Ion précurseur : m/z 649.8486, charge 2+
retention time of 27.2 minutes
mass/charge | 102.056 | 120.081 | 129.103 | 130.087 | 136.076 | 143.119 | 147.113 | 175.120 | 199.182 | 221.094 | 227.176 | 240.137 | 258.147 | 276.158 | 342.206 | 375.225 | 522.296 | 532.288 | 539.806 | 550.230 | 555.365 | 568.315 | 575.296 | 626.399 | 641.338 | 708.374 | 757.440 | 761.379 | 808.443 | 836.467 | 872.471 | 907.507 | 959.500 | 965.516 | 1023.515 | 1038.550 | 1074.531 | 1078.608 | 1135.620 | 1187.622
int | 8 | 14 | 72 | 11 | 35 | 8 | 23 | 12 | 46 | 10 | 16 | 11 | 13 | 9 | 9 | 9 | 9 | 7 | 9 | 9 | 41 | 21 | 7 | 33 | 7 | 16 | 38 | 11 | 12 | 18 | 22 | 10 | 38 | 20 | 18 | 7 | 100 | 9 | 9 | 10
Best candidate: YGIEKWFVEK (confidence 99%)
PTMs: none
Calculated monoisotopic mass: 1297.6707 Da
Explained intensity: 41%
Species: Acididesulfobacillus acetoxydans
Stretches of unproven order: none
What each peak is: imm(E) = 102.056; imm(F) = 120.081; y1-H2O = 129.103; y1-NH3 = 130.087; imm(Y) = 136.076; y1 = 147.113; b2 = 221.094; y2-H2O = 258.147; y2 = 276.158; y3 = 375.225; y4 = 522.296; y8²⁺ = 539.806; y9²⁺ = 568.315; precursor-NH3²⁺ = 641.338; y5 = 708.374; y6 = 836.467; y7 = 965.516; y8 = 1078.608; y9 = 1135.620

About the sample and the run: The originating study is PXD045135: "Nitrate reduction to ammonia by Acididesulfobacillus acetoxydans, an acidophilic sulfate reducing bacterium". This one is from Acididesulfobacillus acetoxydans. The sample: strain: DSM 29876; material: cells; medium: anoxic basal medium with glycerol and yeast extract; time: mid-exponential phase; treatment: sulfate as electron acceptor (20 mM sulfate). The sample was digested using trypsin. Mass spectrometer Orbitrap Exploris 480, fragmentation HCD.